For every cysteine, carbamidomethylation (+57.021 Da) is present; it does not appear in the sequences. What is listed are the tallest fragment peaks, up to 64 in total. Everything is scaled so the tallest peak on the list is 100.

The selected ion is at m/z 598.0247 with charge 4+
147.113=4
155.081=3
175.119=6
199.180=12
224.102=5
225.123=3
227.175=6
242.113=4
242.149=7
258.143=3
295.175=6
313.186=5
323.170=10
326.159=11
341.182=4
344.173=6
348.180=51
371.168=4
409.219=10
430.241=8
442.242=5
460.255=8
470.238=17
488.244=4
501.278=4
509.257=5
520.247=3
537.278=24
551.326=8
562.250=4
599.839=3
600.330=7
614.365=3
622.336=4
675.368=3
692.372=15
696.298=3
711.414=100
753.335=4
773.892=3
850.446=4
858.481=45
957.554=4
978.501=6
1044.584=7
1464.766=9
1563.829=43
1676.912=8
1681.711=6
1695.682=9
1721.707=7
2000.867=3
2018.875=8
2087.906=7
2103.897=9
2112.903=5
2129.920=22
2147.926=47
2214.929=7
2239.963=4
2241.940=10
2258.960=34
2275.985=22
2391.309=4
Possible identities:
1) LQEEMLQREEAENTLQSFR and a calcium ion in place of two protons (+37.947 Da), position not fixed by the fragments | weak, 40%
Observed mass: 2388.070 Da
Peak assignments:
147.113=4 = ?
155.081=3 = ?
175.119=6 = y1
199.180=12 = ?
224.102=5 = ?
225.123=3 = b2-NH3
227.175=6 = ?
242.113=4 = ?
242.149=7 = b2
258.143=3 = ?
295.175=6 = ?
313.186=5 = ?
323.170=10 = ?
326.159=11 = ?
341.182=4 = ?
344.173=6 = ?
348.180=51 = ?
371.168=4 = ?
409.219=10 = y3
430.241=8 = ?
442.242=5 = ?
460.255=8 = ?
470.238=17 = ?
488.244=4 = ?
501.278=4 = ?
509.257=5 = ?
520.247=3 = y4-NH3
537.278=24 = y4
551.326=8 = ?
562.250=4 = ?
599.839=3 = ?
600.330=7 = ?
614.365=3 = ?
622.336=4 = ?
675.368=3 = ?
692.372=15 = ?
696.298=3 = ?
711.414=100 = ?
753.335=4 = ?
773.892=3 = ?
850.446=4 = ?
858.481=45 = ?
957.554=4 = ?
978.501=6 = ?
1044.584=7 = ?
1464.766=9 = ?
1563.829=43 = ?
1676.912=8 = ?
1681.711=6 = ?
1695.682=9 = ?
1721.707=7 = b14-H2O
2000.867=3 = y16-H2O
2018.875=8 = y16
2087.906=7 = ?
2103.897=9 = ?
2112.903=5 = ?
2129.920=22 = y17-H2O
2147.926=47 = y17
2214.929=7 = ?
2239.963=4 = ?
2241.940=10 = ?
2258.960=34 = y18-NH3
2275.985=22 = y18
2391.309=4 = ?

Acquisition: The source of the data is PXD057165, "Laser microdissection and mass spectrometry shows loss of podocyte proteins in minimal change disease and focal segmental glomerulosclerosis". Sample source (organism): Homo sapiens. The sample: material: kidney glomeruli (laser-microdissected, FFPE biopsy); clinical group: membranous nephropathy. The protein sample was treated with trypsin for digestion. Instrument: Q Exactive.